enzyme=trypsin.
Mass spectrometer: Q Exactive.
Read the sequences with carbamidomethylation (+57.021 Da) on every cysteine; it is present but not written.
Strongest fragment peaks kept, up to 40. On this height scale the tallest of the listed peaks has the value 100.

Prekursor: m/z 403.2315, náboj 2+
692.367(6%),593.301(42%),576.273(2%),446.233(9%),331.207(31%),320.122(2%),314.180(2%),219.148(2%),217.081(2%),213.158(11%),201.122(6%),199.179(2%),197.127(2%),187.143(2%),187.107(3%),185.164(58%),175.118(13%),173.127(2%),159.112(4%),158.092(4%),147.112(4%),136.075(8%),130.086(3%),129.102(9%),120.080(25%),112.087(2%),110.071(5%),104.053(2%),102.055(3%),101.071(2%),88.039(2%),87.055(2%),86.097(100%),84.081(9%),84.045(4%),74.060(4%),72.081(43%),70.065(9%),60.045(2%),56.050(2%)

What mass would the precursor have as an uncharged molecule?
The m/z less the proton mass (1.00728), all multiplied by 2, is 804.448 Da.

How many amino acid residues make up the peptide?
Number of residues: 7.

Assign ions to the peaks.
| m/z | ion |
|---|---|
| 175.12 | y1+ |
| 331.21 | y3+ |
| 446.23 | y4+ |
| 593.30 | y5+ |
| 692.37 | y6+ |
| 213.16 | b2+ |
| 158.09 | y1-NH3+ |
| 314.18 | y3-NH3+ |
| 576.27 | y5-NH3+ |
| 185.16 | a2+ |
| 320.12 | int FDG |
| 72.08 | imm V |
| 86.10 | imm L/I |
| 88.04 | imm D |
| 112.09 | imm R-NH3 |
| 120.08 | imm F |

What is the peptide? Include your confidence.
LVFDGVR
Est. probability: 0.95

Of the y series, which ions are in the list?
y1, y3, y4, y5 and y6.